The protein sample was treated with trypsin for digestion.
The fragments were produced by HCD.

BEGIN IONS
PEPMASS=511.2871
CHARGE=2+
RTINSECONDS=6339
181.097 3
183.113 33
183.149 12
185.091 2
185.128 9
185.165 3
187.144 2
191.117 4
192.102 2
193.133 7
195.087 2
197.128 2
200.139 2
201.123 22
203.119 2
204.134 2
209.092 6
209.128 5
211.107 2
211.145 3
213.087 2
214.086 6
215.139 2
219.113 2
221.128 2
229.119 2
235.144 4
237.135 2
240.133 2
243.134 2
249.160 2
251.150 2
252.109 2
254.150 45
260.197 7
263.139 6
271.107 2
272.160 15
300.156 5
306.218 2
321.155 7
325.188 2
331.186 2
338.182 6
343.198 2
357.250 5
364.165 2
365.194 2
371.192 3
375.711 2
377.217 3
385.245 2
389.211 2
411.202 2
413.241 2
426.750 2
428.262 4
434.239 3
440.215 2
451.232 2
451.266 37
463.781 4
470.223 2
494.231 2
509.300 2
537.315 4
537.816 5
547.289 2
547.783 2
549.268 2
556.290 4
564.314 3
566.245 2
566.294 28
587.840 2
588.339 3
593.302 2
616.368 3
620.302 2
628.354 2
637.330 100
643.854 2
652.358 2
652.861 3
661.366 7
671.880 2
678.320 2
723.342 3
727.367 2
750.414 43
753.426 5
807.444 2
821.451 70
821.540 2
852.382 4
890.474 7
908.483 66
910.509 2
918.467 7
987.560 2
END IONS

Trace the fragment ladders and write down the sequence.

Precursor (2+) at m/z 511.2871: neutral mass 1020.560 Da.

We read the y series from the C-terminus, starting from water plus a proton (19.018):
y2 338.182: +319.164 = maybe R + Y; order not shown
y3 451.266: +113.084 = L/I
y4 566.294: +115.028 = D
y5 637.330: +71.036 = A
y6 750.414: +113.084 = L/I
y7 821.451: +71.037 = A
y8 908.483: +87.032 = S
From the last y ion to the whole peptide (MH+): 113.08 = L/I

b ladder (N-terminus first), start = proton (1.007):
b2 201.123: +200.116 = maybe L/I + S, or T + V; order not shown
b3 272.160: +71.037 = A
b4 385.245: +113.085 = L/I

That gives LSALADL(319.164 Da); these steps do not settle the rest. L = Leu or Ile.

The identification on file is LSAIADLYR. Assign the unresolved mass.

Gap 319.164 -> YR (319.164)
Total: 1020.560 Da calculated, 1020.560 Da from the precursor.

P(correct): 99%
Ion assignments:
  637.330 y5
  821.451 y7
  908.483 y8
  254.150 b3-H2O
  750.414 y6
  451.266 y3
  183.113 b2-H2O
  566.294 y4
  201.123 b2
  272.160 b3
  185.128 internal-AI
  890.474 y8-H2O
  321.155 y2-NH3
  338.182 y2
  357.250 a4
  300.156 internal-IAD
  371.192 internal-AIAD
  434.239 y3-NH3
  413.241 internal-IADL
  229.119 internal-DL
  375.711 y6++
  343.198 internal-SAIA
  620.302 y5-NH3
  385.245 b4
  549.268 y4-NH3